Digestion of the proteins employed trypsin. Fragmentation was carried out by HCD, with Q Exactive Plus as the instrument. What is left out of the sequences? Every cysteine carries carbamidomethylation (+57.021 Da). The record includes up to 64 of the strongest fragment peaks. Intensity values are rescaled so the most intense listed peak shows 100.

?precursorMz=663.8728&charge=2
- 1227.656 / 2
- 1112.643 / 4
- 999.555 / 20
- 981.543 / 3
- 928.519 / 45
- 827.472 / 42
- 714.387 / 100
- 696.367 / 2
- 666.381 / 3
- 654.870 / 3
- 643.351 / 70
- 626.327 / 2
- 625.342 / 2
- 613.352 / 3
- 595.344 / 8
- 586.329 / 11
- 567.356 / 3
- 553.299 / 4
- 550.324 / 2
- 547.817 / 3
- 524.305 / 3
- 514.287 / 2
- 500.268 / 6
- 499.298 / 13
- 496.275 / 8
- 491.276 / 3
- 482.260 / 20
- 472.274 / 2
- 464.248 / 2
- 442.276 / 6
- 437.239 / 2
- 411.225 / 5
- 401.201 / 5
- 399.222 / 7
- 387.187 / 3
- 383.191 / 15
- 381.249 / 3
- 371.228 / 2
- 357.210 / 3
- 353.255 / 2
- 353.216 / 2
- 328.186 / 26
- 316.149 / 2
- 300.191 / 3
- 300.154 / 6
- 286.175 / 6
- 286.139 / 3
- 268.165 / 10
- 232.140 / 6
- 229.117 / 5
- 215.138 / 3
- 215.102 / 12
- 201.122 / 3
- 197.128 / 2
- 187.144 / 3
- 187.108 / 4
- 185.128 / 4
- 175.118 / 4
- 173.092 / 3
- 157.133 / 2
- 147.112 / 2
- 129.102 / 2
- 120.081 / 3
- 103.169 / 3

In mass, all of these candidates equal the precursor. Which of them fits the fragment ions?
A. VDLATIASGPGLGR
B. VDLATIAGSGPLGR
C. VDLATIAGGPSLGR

B

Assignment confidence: very strong, 99%
Fragment ions: 175.118 [y1] | 232.140 [y2] | 442.276 [y4] | 499.298 [y5] | 586.329 [y6] | 643.351 [y7] | 714.387 [y8] | 827.472 [y9] | 928.519 [y10] | 999.555 [y11] | 1112.643 [y12] | 1227.656 [y13] | 215.102 [b2] | 328.186 [b3] | 399.222 [b4] | 500.268 [b5] | 613.352 [b6] | 625.342 [y7-H2O] | 626.327 [y7-NH3] | 981.543 [y11-H2O] | 491.276 [y11-H2O++] | 547.817 [y12-H2O++] | 482.260 [b5-H2O] | 595.344 [b6-H2O] | 666.381 [b7-H2O] | 187.108 [a2] | 300.191 [a3] | 371.228 [a4] | 472.274 [a5] | 654.870 [p-H2O++] | 157.133 [LA-CO internal] | 173.092 [AT internal] | 185.128 [LA internal] | 187.144 [TI-CO internal] | 197.128 [TI-H2O internal] | 201.122 [DL-CO internal] | 215.138 [TI internal] | 229.117 [DL internal] | 268.165 [GPL internal] | 286.175 [LAT internal] | 300.154 [DLA internal] | 357.210 [ATIA internal] | 401.201 [DLAT internal]